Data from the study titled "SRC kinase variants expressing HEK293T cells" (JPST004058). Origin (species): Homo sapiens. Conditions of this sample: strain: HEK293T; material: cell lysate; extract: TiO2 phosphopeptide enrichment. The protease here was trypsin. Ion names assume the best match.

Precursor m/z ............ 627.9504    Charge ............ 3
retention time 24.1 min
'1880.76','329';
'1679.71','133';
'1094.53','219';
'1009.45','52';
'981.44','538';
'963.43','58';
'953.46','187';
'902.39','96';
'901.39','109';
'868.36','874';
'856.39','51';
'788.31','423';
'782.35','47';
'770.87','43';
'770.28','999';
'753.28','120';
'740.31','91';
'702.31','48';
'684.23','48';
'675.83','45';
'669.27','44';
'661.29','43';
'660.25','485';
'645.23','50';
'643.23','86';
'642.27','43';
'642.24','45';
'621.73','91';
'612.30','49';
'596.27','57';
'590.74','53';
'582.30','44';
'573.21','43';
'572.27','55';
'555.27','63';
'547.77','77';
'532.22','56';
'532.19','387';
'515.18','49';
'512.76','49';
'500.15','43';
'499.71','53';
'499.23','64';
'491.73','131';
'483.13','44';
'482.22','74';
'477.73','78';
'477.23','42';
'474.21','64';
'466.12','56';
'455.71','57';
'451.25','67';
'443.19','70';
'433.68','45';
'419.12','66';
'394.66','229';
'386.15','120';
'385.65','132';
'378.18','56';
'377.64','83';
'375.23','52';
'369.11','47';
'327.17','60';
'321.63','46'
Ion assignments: y3+ +Y(ph)NR (532.19), y4+ +Q (660.25), y5+ +Q (788.31), y5++ (394.66), y6+ +I (901.39), y8++ +EL (572.27), b7+ (868.36), b8+ +L (981.44), b9+ +I (1094.53), b9++ (547.77), b11++ +QQ (675.83), y4-H2O+ (642.24), y4-NH3+ (643.23), y5-NH3++ (386.15), y7-NH3++ (499.23), y12-H2O+ (1679.71), b8-H2O+ (963.43), b8-H2O++ (482.22), a8+ (953.46), C(cam)EE internal (419.12), QQY(ph) internal (500.15)
Peptide matches:
1. ALQHC(cam)EELIQQY(ph)NR 0.90
Mods: carbamidomethylation on C5 and phosphorylation on Y12 | Molecular formula: C76H121N24O28PS | Precursor mass error: +2.8 ppm | Matched intensity: 53% | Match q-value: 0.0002 | From protein: Wings apart-like protein homolog (WAPL, Q7Z5K2) | Measured neutral mass: 1880.829 Da | Stretches of unproven order: A1-E6, Y12-R14